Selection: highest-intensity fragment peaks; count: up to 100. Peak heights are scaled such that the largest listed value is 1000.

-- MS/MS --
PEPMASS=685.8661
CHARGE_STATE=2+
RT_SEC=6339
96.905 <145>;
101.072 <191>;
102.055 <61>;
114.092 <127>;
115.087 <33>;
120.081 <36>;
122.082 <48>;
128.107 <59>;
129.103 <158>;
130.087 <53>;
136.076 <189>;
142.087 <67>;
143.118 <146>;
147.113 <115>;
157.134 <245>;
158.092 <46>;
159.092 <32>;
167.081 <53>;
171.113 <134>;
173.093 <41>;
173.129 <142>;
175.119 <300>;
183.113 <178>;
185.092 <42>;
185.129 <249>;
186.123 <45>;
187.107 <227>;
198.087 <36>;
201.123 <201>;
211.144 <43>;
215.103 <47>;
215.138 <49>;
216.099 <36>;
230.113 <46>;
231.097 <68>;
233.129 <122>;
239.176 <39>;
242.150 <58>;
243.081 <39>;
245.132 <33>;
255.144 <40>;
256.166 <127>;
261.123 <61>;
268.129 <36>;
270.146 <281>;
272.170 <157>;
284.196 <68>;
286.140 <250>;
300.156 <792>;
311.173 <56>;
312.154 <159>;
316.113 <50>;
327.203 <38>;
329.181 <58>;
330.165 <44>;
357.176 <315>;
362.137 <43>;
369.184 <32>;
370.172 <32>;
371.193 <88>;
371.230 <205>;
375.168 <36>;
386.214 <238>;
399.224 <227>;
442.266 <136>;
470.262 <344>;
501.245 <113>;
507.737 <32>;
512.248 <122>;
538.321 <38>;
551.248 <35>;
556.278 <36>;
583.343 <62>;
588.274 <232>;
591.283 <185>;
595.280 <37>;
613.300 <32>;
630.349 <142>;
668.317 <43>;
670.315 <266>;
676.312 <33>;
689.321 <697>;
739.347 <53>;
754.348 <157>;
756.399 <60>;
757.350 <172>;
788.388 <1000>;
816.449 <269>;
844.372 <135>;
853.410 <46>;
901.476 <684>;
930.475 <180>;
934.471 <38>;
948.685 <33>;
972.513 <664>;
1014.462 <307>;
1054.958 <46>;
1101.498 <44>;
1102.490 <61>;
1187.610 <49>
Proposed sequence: LADVAIVTSDNPR 0.99
Mods: none
Elemental formula: C58H99N17O21
Intensity explained: 58%
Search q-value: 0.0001
Neutral mass: 1369.718 Da
Order not shown by the fragments: L1-A2
What each peak is: y7 = 788.39, b3 = 300.16, y6 = 689.32, y8 = 901.48, y9 = 972.51, b5 = 470.26, internal ADVA = 357.18, y1 = 175.12, internal ADV = 286.14, b2 = 185.13, a2 = 157.13, y3 = 386.21, y5 = 588.27, internal DV-CO = 187.11, b4 = 399.22, a4 = 371.23, internal VT = 201.12, internal VT-H2O = 183.11, y2 = 272.17, internal VA-CO = 143.12, internal VT-CO = 173.13, a5 = 442.27, internal VA = 171.11, y4 = 501.25, internal VAI = 284.20, b6 = 583.34, internal DV = 215.10, y1-NH3 = 158.09, y2-NH3 = 255.14, y3-NH3 = 369.18

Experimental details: Stable isotope probing with 13C-bicarbonate combined with metaproteomics was used to follow carbon transfer from the cyanobacterium Candidatus Phormidium alkaliphilum to heterotrophic members of an alkaliphilic soda-lake consortium. Cultures from a stirred photobioreactor received 2% 13C bicarbonate under a 16:8 h light:dark cycle. Samples were taken initially and at the end of each day and night over two days. Sample conditions: organism: cyanobacterial consortium (Candidatus Phormidium alkaliphilum with heterotrophic bacteria); material: cell pellet; treatment: 13C-bicarbonate (2% 13C); setting: stirred photobioreactor, 16:8 h light:dark. Protein digestion was performed with trypsin. Instrument used: Q Exactive. Fragmentation used: HCD.